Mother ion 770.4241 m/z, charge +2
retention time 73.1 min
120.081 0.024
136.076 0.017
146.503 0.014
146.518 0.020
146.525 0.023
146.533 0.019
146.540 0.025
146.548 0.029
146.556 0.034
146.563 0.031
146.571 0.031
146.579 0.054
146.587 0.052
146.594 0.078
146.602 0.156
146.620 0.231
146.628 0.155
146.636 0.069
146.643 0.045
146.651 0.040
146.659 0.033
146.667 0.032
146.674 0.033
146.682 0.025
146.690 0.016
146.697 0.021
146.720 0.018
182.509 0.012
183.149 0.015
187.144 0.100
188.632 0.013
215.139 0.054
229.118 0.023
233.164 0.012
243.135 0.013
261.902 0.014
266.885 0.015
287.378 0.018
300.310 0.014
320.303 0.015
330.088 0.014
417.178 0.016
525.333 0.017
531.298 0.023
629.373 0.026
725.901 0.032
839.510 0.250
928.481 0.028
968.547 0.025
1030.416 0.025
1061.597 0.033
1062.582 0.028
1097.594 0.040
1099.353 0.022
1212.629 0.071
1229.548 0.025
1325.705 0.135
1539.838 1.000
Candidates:
1) TILDEEPIVNRGLA, probability 0.99
Modified residues: none | Calculated monoisotopic mass: 1538.8304 Da | Matched intensity: 50% | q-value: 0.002 | Order not fixed by the main ion series: T1-I2, P7-I8, V9-L13
Assignments:
187.144,a(2)
215.139,b(2)
629.373,y(6)
725.901,b(13)++
839.510,y(8)
968.547,y(9)
1097.594,y(10)
1212.629,y(11)
1325.705,y(12)
1539.838,precursor

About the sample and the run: The sample analysed here came from Homo sapiens. Recorded for this sample: run type: fraction series; strain: SK-N-MC expressing HLA-A*02:01; material: cells; health: Ewing sarcoma; treatment: untreated; extract: HLA class I peptides (bb7.2 immunoprecipitation); fraction: 3. No protease was used to prepare these peptides. For these measurements the instrument was Orbitrap Fusion.